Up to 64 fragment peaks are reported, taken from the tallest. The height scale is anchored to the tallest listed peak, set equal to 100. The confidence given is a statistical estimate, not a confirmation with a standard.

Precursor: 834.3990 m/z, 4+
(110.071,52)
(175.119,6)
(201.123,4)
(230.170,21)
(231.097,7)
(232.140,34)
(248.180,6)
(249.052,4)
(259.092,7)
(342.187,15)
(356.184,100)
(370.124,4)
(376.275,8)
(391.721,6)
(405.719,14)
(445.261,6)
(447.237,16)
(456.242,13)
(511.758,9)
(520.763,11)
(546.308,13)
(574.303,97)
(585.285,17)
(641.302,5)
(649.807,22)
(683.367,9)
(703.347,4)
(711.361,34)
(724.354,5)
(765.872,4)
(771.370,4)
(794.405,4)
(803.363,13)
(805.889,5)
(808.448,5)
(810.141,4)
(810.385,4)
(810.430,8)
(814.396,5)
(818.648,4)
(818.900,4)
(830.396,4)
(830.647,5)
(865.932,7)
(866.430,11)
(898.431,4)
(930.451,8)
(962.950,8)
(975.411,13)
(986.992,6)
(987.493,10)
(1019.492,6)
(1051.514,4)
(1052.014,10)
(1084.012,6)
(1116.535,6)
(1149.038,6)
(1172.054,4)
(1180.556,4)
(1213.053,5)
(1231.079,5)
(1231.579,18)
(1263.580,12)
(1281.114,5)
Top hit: (tmt)-ASGEHVTEEEIESLM(ox)K(tmt)DGDK(succ)NNDGR
Reliability: 85%
Runners-up: none found
PTMs: a TMT 6/10/11-plex tag on the N-terminus, oxidation on M15, a TMT 6/10/11-plex tag on K16 and succinylation on K20
Calculated monoisotopic mass: 3333.5673 Da
Precursor error: -0.1 ppm
Bond coverage: 13 of 24
Species: Mus musculus
Order not fixed by the main ion series: A1-G3, I11-M15, K16-D17, G18-D19, K20-D23
Peak annotations: 110.07: immonium H | 175.12: y1 | 201.12: int(VT) | 230.17: tag ion | 231.10: int(TE) | 232.14: y2 | 259.09: int(EE) | 356.18: b5++ | 405.72: b6++ | 445.26: b3 | 447.24: b7-H2O++ | 456.24: b7++ | 511.76: b8-H2O++ | 520.76: b8++ | 546.31: a4 | 574.30: b4 | 585.29: b9++ | 649.81: b10++ | 683.37: a5 | 711.36: b5 | 724.35: y10++ | 803.36: y6 | 810.43: b6 | 975.41: y8

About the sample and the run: Organism of origin: Mus musculus. The proteins had been digested by trypsin. Instrument: Orbitrap Fusion Lumos.